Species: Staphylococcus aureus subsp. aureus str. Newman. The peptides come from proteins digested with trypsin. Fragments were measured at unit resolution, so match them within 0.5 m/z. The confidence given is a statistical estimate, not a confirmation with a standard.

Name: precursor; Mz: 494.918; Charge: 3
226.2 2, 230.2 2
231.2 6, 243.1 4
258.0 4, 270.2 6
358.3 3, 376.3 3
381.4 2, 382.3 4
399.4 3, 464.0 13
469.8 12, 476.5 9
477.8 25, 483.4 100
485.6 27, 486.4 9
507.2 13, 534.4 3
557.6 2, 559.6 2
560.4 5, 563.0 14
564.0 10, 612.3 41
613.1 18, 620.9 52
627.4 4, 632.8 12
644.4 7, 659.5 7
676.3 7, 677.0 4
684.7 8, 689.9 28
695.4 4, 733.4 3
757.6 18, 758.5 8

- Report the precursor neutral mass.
  1481.732 Da, which is the difference m/z − 1.00728 multiplied by 3.

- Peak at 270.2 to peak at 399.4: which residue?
  The distance between the peaks is 129.2, which fits the residue mass of glutamate (E), 129.0.

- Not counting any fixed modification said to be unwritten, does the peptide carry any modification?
  Yes, specifically a heavy SILAC label on K7 and a heavy SILAC label on K12.

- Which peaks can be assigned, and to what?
  270.2 -> y2, 399.4 -> y3, 627.4 -> y5, 464.0 -> y7 2+, 507.2 -> y8 2+, 620.9 -> y10 2+, 684.7 -> y11 2+, 243.1 -> b2, 486.4 -> b8 2+, 226.2 -> b2-NH3

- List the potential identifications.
  1. NQNISYK[Label:13C(6)15N(2)]DLEDK[Label:13C(6)15N(2)], very high, 99%

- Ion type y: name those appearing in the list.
  y2, y3, y5, y7, y8, y10 and y11.